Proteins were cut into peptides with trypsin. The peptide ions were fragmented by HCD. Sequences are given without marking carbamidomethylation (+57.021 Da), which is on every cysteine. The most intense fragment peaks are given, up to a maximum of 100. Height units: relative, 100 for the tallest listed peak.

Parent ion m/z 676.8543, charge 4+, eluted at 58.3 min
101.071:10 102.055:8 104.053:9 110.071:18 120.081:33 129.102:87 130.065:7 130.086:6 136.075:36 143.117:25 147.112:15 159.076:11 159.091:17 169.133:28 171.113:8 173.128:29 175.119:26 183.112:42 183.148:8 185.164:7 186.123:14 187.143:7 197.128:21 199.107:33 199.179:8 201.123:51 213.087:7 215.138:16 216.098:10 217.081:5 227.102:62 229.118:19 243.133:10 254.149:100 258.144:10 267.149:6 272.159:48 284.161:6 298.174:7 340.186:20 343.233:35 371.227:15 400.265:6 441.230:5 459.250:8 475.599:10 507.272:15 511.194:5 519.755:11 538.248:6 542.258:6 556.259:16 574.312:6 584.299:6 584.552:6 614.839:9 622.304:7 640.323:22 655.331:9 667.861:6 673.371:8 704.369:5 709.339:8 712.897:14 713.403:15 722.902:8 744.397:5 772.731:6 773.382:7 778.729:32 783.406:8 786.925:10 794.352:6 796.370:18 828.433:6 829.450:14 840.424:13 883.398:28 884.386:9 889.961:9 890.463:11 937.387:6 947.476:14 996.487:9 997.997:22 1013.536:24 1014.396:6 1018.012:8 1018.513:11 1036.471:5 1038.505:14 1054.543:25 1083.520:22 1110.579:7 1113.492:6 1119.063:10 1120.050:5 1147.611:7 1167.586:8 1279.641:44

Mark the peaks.
254.149 = b3-H2O, 227.102 = PE internal, 201.123 = b2, 272.159 = b3, 1279.641 = y11, 183.112 = b2-H2O, 136.075 = imm(Y), 343.233 = a4, 199.107 = PE-CO internal, 120.081 = imm(F), 778.729 = y21+++, 173.128 = a2, 169.133 = VP-CO internal, 883.398 = y7, 175.119 = y1, 1054.543 = y19++, 143.117 = AV-CO internal, 640.323 = y11++, 997.997 = y18++, 1083.520 = y9, 197.128 = VP internal, 340.186 = PEL internal, 796.370 = y6, 110.071 = imm(H), 556.259 = PELTD internal, 215.138 = LT internal, 371.227 = b4, 947.476 = y17++, 186.123 = GK internal, 840.424 = y15++, 890.463 = y16++ M+1, 159.076 = SA internal, 216.098 = NT internal, 1119.063 = y20++, 243.133 = EL internal, 258.144 = SAV internal, 996.487 = y8, 889.961 = y16++, 655.331 = PELTDV internal, 102.055 = imm(E), 709.339 = y5, 1167.586 = y21++, 459.250 = y3, 783.406 = y14++, 171.113 = AV internal, 622.304 = y4, 187.143 = LT-CO internal, 542.258 = y9++, 284.161 = PVS internal, 441.230 = PELT internal, 217.081 = TD internal, 704.369 = y12++

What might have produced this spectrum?
1. ISAVPELTDVNTGKPVSLSSSYFHR: firm, 99%